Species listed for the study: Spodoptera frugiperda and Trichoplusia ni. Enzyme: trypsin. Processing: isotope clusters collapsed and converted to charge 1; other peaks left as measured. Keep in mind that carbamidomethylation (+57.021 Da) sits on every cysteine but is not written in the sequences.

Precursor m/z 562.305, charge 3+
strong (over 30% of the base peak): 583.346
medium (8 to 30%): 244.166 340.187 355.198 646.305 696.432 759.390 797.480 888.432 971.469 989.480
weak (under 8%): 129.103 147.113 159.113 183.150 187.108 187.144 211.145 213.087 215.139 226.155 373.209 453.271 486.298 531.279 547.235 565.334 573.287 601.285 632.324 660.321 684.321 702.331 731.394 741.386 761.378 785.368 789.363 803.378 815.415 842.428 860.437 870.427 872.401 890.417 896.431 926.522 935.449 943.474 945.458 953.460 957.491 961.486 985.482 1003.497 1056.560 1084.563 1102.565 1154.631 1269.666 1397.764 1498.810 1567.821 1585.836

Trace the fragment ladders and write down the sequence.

Precursor m/z 562.305 at 3+ works out to 1683.893 Da neutral mass.

y ions, from the C-terminus, starting at water plus a proton (19.018):
y1 147.113: +128.095 = K
y2 244.166: +97.053 = P
y3 373.209: +129.043 = E
y4 486.298: +113.089 = L/I
y5 583.346: +97.048 = P
y6 696.432: +113.086 = L/I
y7 797.480: +101.048 = T
y8 926.522: +129.042 = E
y10 1154.631: +228.109 = possibly D + L/I, or E + V, or M + P (order not shown)
y11 1269.666: +115.035 = D
y12 1397.764: +128.098 = K
y13 1498.810: +101.046 = T
y14 1585.836: +87.026 = S
From: last y ion; to: whole peptide (MH+); difference: 99.06 = V

b series (read from the N-terminus; start 1.007, a proton):
b2 187.108: +186.101 = possibly S + V (order not shown)
b? 531.279: +344.171 = a gap that this step does not resolve
b? 646.305: +115.026 = D
b? 759.390: +113.085 = L/I
b? 888.432: +129.042 = E
b? 989.480: +101.048 = T
b? 1102.565: +113.085 = L/I

VSTKDDLETLPIEPK, calculated mass 1683.893 Da, is the peptide that was matched. Note that the steps do not separate L from I.

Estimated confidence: 99%
Peak labels: 583.346: y5; 244.166: y2; 971.469: b9-18; 989.480: b9; 340.187: int PIE; 888.432: b8; 797.480: y7; 355.198: y3-18; 759.390: b7; 696.432: y6; 646.305: b6; 183.150: int LP-28; 211.145: int LP; 1585.836: y14; 731.394: a7; 926.522: y8; 373.209: y3; 187.144: int TL-28; 129.103: y1-18; 187.108: b2; 159.113: a2; 1567.821: y14-18; 226.155: y2-18; 486.298: y4; 870.427: b8-18; 1102.565: b10; 1269.666: y11; 860.437: a8; 1498.810: y13; 1084.563: b10-18; 147.113: y1; 741.386: b7-18; 531.279: b5; 453.271: int LPIE; 1397.764: y12; 565.334: y5-18; 215.139: int TL; 961.486: a9; 1154.631: y10